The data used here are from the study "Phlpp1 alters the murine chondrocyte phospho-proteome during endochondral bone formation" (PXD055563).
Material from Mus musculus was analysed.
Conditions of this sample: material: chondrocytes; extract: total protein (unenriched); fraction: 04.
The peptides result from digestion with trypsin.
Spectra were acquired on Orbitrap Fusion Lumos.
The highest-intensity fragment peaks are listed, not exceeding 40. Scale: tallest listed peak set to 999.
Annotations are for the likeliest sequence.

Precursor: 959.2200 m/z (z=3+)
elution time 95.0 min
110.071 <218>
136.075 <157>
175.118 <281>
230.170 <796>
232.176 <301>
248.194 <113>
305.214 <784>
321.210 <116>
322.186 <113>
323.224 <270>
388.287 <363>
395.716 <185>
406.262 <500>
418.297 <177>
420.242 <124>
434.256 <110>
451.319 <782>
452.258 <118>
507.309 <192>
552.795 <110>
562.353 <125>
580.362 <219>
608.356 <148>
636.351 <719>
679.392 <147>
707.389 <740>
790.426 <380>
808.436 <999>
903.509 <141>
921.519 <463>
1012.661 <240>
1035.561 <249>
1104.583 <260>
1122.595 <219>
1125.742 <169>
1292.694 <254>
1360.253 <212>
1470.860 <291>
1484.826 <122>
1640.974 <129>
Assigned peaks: 808.436: b5, 305.214: whole tag, 451.319: y1, 707.389: b4, 636.351: b3, 406.262: b1, 921.519: b6, 790.426: b5-H2O, 1470.860: y7, 1104.583: b8-H2O, 1292.694: b10, 1035.561: b7, 1012.661: y3, 580.362: y2, 1122.595: b8, 507.309: b2, 1125.742: y4, 608.356: a3, 679.392: a4, 903.509: b6-H2O, 1640.974: y9, 562.353: y2-H2O
Potential peptides:
1. (tmtpro)-TTEATLNSLGISEELK(tmtpro)EK(tmtpro) - confident, 99%
Chemical formula: C107[13C]21H218N24[15N]6O42
Calculated mass: 2874.6372 Da
Matched intensity: 68%
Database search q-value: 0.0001
From protein: Tyrosine-protein kinase receptor UFO (Axl, Q00993)
Protein positions: 502-519